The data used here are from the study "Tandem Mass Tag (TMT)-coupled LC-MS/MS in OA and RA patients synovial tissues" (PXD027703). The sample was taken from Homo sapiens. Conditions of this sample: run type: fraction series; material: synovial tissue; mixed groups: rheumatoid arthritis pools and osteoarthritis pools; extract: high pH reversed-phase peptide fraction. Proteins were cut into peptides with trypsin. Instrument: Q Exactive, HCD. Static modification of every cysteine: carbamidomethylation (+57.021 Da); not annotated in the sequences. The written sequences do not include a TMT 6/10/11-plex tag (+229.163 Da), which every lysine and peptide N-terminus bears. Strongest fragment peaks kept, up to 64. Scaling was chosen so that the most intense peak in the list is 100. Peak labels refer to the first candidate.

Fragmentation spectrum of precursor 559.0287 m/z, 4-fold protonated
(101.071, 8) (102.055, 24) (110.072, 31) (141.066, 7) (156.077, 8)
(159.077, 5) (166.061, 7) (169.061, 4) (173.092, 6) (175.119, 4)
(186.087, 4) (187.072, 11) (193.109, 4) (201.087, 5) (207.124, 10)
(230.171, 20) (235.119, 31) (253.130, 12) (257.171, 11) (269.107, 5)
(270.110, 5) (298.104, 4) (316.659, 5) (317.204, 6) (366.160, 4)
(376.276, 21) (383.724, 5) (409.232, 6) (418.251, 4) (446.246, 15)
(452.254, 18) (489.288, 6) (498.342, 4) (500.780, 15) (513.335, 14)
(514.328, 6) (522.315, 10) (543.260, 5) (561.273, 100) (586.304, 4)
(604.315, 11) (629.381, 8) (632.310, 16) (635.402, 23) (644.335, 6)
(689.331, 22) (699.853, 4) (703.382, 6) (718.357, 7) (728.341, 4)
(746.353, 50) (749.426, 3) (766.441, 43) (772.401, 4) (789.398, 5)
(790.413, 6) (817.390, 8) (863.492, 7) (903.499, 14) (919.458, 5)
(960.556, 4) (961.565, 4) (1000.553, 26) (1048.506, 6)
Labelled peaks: 156.077 y1 | 253.130 y2 | 409.232 y3 | 522.315 y4 | 635.402 y5 | 766.441 y6 | 383.724 y6++ | 903.499 y7 | 452.254 y7++ | 1000.553 y8 | 500.780 y8++ | 644.335 y11++ | 317.204 b1 | 446.246 b2 | 561.273 b3 | 632.310 b4 | 689.331 b5 | 746.353 b6 | 817.390 b7 | 235.119 y2-H2O | 699.853 y12-H2O++ | 543.260 b3-H2O | 728.341 b6-H2O | 418.251 a2 | 604.315 a4 | 718.357 a6 | 789.398 a7 | 159.077 int(DA-CO) | 173.092 int(AE-CO) | 186.087 int(AGG) | 187.072 int(DA) | 201.087 int(AE) | 269.107 int(HM) | 366.160 int(PHM) | 102.055 Imm-E | 110.072 Imm-H | 230.171 tag ion
Putative peptide: SEDAGGAEGETPHMLLRPH
Estimated probability: 0.99
Theoretical neutral mass: 2232.0796 Da | Share of listed intensity explained: 77% | Cleavages seen: 16 of 18 | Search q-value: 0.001 | Source protein: Proteoglycan 4 (PRG4, Q92954) | Residues: 1094-1112 | Species: Homo sapiens | Observed mass: 2232.086 Da | Peptide ends: one end was not made by the enzyme